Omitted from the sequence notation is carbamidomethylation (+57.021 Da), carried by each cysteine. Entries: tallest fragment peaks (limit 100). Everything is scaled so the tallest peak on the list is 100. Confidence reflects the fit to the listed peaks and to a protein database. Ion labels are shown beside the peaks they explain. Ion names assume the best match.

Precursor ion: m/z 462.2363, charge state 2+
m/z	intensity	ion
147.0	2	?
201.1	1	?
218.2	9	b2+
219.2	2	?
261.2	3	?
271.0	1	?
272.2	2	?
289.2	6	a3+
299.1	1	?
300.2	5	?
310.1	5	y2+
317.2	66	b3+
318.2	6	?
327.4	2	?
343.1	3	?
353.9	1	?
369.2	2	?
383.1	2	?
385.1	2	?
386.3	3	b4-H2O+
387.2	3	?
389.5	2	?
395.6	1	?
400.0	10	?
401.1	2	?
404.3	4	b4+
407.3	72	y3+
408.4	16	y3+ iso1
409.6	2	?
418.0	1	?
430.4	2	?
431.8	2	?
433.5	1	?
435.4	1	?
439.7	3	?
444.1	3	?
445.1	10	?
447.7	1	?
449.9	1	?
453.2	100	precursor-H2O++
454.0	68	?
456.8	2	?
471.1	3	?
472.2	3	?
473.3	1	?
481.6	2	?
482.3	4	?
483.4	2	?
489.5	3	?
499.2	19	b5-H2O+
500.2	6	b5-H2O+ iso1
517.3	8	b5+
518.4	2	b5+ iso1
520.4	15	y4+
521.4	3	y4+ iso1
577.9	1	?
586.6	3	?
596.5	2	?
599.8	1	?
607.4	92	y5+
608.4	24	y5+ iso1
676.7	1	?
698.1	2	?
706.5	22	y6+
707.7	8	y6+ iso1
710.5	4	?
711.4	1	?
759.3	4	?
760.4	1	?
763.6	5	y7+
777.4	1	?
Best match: CGVSIPYK, very high
Modifications: only the fixed ones | Molecular formula: C41H66N10O12S | Error: -0.2 ppm | Share of listed intensity explained: 72% | Bonds covered: 6 of 7 | Residues the ladder does not order: Y7-K8

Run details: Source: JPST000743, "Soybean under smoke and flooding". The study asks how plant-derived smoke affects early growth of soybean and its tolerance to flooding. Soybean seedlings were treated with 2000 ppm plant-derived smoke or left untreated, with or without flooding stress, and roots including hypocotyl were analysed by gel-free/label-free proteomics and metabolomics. The enzyme used for digestion was trypsin. Analysis was carried out on LTQ Orbitrap. Fragments were measured at unit resolution, so match them within 0.5 m/z.